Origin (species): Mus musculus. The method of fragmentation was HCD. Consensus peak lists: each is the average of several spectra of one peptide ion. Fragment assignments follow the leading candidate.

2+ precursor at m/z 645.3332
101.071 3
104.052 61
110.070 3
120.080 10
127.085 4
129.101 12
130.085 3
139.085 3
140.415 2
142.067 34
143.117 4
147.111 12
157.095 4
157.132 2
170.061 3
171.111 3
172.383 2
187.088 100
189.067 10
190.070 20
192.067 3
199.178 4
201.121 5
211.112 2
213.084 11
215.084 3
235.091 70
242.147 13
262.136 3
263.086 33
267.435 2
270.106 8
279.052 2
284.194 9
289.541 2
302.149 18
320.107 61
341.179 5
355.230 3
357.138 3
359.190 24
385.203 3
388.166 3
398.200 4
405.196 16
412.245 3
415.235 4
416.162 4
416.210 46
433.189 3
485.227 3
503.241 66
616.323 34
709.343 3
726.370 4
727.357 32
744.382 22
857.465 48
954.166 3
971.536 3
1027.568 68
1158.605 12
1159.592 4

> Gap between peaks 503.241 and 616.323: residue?
A residue mass of 113.084, that of leucine or isoleucine (L/I), matches the observed gap of 113.082.

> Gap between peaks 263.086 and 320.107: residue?
With a residue mass of 57.021, glycine (G) matches the gap of 57.021.

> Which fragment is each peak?
147.111 y1
262.136 y2
359.190 y3
416.210 y4
503.241 y5
616.323 y6
744.382 y7
857.465 y8
1027.568 y10
1158.605 y11
263.086 b2
320.107 b3
433.189 b4
129.101 y1-18
130.085 y1-17
341.179 y3-18
398.200 y4-18
485.227 y5-18
726.370 y7-18
727.357 y7-17
235.091 a2
405.196 a4
143.117 internal GL-28
171.111 internal GL
189.067 internal MG
201.121 internal LS
213.084 internal PD
242.147 internal LQ
270.106 internal GPD
284.194 internal GLL
302.149 internal MGL
355.230 internal LLQ
357.138 internal SGPD
412.245 internal GLLQ
415.235 internal MGLL
101.071 imm Q
104.052 imm M
1159.592 y11 isotope

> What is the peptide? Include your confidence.
- MMGLLQLSGPDK (0.99)

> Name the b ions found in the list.
b2, b3 and b4.

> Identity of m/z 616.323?
m/z 616.323 is labelled y6, which refers to the last 6 residues (LSGPDK), charge 1+.

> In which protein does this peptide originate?
Inter alpha-trypsin inhibitor, heavy chain 4 (Itih4, A6X935), residues 843 to 854.

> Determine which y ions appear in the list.
y1, y2, y3, y4, y5, y6, y7, y8, y10 and y11.